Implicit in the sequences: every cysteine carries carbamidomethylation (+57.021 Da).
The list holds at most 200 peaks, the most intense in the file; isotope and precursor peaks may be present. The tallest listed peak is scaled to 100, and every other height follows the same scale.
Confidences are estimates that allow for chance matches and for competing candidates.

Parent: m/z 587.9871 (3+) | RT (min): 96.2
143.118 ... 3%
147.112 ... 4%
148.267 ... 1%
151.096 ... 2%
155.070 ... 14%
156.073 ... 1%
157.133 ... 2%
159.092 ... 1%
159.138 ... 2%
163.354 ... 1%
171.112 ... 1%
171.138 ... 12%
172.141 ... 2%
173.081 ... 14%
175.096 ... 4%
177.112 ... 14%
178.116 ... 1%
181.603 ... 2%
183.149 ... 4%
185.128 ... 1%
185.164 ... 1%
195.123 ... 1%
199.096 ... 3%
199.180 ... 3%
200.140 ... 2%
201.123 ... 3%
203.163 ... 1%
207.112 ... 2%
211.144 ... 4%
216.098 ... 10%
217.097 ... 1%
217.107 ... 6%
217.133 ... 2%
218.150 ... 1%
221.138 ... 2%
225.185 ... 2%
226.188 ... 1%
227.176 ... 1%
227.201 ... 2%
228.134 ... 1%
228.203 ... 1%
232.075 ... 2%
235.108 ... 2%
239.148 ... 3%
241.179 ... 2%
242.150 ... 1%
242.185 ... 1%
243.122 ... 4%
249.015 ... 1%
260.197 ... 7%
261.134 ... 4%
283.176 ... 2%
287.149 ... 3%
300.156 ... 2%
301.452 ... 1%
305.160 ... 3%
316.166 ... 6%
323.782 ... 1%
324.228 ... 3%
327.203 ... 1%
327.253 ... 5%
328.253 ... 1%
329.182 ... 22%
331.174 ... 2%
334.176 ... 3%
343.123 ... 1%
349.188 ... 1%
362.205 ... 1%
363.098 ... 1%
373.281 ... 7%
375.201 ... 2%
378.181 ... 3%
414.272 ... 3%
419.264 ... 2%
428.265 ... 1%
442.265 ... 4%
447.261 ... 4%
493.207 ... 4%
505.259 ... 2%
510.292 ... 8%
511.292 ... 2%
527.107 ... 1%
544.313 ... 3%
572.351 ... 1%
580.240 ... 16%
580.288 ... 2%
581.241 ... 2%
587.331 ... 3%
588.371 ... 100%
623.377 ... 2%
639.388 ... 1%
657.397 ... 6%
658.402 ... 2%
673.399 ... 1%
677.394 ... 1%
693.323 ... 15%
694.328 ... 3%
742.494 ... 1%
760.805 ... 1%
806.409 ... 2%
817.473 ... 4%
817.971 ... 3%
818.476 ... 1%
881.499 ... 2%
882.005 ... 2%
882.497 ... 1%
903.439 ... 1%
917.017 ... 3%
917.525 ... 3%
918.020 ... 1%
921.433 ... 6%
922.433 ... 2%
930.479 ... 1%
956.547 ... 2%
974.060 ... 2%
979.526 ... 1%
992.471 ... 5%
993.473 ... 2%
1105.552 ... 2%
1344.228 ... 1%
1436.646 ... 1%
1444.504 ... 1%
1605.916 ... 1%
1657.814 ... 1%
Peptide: FSVIPILADILSDCAK (confidence 0.99)
Modified residues: only the fixed ones; Chemical formula: C80H132N18O24S; Mass error: +0.7 ppm; Bonds covered: 14 of 15; Neutral mass: 1760.939 Da
Peaks accounted for:
| m/z | ion |
|---|---|
| 580.24 | y5 |
| 693.32 | y6 |
| 510.29 | internal PILAD |
| 921.43 | y8 |
| 657.40 | b6 |
| 316.17 | b3-18 |
| 992.47 | y9 |
| 447.26 | b4 |
| 147.11 | y1 |
| 493.21 | y4 |
| 544.31 | b5 |
| 694.33 | y6+i |
| 201.12 | y2-17 |
| 324.23 | internal IPI |
| 378.18 | y3 |
| 334.18 | b3 |
| 300.16 | internal LAD |
| 581.24 | y5+i |
| 623.38 | internal PILADI |
| 658.40 | b6+i |
| 922.43 | y8+i |
| 207.11 | a2 |
| 1105.55 | y10 |
| 956.55 | b9 |
| 993.47 | y9+i |
| 806.41 | y7 |
| 235.11 | b2 |
| 511.29 | internal PILAD+i |
| 200.14 | y2-18 |
| 419.26 | a4 |
| 363.10 | internal SDC |
| 639.39 | b6-18 |
| 218.15 | y2 |
| 217.10 | b2-18 |

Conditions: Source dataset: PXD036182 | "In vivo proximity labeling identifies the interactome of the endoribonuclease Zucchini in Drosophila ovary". The sample was taken from Drosophila melanogaster. The proteins underwent trypsin digestion. How were the spectra acquired? On Orbitrap Eclipse, using HCD.